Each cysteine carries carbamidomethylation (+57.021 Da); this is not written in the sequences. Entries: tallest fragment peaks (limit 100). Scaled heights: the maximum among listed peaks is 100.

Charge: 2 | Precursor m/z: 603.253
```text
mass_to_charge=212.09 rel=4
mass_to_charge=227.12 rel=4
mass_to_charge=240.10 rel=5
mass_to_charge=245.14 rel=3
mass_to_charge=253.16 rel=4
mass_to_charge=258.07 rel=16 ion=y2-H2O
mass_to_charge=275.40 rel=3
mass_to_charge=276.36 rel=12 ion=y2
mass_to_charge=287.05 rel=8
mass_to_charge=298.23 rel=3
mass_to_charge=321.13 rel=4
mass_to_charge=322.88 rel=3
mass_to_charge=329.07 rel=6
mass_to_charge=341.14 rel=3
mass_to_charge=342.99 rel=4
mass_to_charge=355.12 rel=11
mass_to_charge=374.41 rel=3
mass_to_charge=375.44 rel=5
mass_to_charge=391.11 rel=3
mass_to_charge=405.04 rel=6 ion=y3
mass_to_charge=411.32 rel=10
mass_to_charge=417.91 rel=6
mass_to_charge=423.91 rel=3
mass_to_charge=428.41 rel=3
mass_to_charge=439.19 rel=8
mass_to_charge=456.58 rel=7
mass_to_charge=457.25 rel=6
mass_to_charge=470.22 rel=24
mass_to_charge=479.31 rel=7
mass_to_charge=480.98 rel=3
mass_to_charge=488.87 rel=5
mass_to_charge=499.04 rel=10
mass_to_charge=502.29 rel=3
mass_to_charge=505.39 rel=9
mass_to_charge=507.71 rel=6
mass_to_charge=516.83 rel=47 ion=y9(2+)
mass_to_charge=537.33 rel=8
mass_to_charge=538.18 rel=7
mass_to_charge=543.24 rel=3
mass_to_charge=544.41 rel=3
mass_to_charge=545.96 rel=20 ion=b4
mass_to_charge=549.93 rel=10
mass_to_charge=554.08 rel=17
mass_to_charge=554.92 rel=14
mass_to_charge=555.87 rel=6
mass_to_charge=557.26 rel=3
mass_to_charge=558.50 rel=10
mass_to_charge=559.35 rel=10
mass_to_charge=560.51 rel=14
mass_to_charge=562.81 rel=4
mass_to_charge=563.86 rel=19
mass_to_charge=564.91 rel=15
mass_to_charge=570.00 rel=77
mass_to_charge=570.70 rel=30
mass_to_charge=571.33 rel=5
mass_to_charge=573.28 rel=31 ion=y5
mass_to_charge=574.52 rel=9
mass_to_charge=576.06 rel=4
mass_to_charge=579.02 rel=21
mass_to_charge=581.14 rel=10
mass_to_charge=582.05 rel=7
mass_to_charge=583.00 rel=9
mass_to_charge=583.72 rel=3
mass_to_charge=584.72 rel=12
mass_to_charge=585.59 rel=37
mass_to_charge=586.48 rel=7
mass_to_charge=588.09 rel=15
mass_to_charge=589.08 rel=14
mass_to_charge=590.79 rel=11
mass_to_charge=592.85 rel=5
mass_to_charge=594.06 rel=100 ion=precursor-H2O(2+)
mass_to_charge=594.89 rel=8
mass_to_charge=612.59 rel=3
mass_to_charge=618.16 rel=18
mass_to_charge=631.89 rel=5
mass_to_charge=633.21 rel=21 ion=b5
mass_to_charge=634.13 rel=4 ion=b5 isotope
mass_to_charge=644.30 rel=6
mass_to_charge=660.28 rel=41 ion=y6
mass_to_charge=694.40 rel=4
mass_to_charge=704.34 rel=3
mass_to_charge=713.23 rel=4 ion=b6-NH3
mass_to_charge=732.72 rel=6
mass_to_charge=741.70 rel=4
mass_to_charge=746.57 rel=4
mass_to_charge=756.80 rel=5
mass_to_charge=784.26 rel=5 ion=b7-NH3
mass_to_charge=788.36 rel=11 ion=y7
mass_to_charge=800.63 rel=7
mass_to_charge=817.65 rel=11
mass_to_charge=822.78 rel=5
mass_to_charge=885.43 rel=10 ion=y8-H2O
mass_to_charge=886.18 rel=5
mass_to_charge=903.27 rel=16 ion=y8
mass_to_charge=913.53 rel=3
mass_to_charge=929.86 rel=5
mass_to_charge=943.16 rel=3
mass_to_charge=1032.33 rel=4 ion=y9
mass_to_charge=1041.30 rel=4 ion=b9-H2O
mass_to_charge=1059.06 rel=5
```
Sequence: [Acetyl]-MEDQSPAEEK (confidence 99%)
Elemental formula: C48H76N12O22S; Calculated mass: 1204.4918 Da; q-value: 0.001; Source protein: Pleckstrin homology domain containing, family G (with RhoGef domain) member 5 (Plekhg5, B1AS67); Species: Mus musculus; Precursor neutral mass: 1204.491 Da

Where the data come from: The sample analysed here came from Mus musculus. Recorded for this sample: run type: fraction series; material: testis; extract: phosphopeptides, SCX-IMAC enrichment; fraction: 3. Digestion enzyme: trypsin. The spectra come from LTQ Orbitrap, and fragmentation was by CID. Fragment masses are of low resolution, good to about 0.5 m/z.